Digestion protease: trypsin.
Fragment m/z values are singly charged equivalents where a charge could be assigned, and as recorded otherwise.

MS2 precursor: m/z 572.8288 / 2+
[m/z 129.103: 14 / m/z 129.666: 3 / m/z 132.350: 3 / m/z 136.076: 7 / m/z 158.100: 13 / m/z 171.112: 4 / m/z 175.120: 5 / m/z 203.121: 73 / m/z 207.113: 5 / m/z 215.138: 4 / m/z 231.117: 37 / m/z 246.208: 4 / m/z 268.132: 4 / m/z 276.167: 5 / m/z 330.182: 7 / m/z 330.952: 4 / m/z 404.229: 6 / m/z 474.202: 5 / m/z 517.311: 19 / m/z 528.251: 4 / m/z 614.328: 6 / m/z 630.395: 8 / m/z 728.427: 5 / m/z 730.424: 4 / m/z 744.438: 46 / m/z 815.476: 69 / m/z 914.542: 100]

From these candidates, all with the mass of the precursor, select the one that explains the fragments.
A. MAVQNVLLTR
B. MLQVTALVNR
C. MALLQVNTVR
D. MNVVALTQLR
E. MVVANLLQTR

Option E.

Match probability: 99%
Assignments:
- internal VA, 171.112
- y1, 175.120
- a2, 203.121
- b2, 231.117
- y2, 276.167
- b3, 330.182
- y3, 404.229
- y4, 517.311
- y5, 630.395
- y6, 744.438
- y7, 815.476
- y8, 914.542